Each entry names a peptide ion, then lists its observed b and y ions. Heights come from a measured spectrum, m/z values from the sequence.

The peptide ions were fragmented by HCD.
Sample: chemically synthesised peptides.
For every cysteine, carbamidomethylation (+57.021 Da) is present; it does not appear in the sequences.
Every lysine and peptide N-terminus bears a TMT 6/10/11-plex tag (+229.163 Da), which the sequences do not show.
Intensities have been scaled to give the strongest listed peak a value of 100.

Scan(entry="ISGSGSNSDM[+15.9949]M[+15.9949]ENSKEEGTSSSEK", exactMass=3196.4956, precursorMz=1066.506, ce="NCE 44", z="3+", MZ=np.array([343.2543,376.2757,430.2863,487.3078,505.3183,574.3398,592.3503,631.3613,679.3824,718.3933,766.4144,770.4169,832.4362,867.4621,870.9544,919.4683,924.4836,1034.4952,1053.5261,1182.5687]), relInt=np.array([100.0,92.0,67.0,43.0,23.0,41.0,33.0,30.0,34.0,25.0,46.0,10.0,35.0,16.0,8.0,21.0,48.0,83.0,36.0,23.0]), label=["b1","y1","b2","b3","y2","b4","y3","b5","y4","b6","y5","y10²⁺","b7","y6","y12²⁺","b8","y7","b9","y8","y9"])

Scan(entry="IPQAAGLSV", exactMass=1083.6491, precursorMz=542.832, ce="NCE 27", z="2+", MZ=np.array([118.0863,205.1183,318.2024,343.2543,375.2238,446.2609,568.3656,639.4027,710.4398,742.4094,767.4613,880.5453,967.5774]), relInt=np.array([4.0,57.0,3.0,11.0,2.0,2.0,11.0,18.0,27.0,2.0,100.0,44.0,2.0]), label=["y1","y2","y3","b1","y4","y5","b3","b4","b5","y8","b6","b7","b8"])

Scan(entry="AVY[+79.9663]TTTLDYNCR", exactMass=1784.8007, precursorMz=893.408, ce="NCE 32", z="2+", MZ=np.array([175.1190,301.2073,335.1496,400.2757,449.1925,612.2559,643.3054,727.2828,744.3531,840.3669,845.4008,941.4146,946.4484,1042.4623,1059.5325,1143.5099,1174.5594,1337.6228,1386.5396,1451.6656,1485.6080,1611.6963]), relInt=np.array([17.0,51.0,9.0,29.0,7.0,100.0,11.0,15.0,6.0,7.0,9.0,8.0,2.0,8.0,5.0,10.0,42.0,6.0,8.0,4.0,14.0,5.0]), label=["y1","b1","y2","b2","y3","y4","b3","y5","b4","y6","b5","y7","b6","y8","b7","y9","b8","b9","y10","b10","y11","b11"])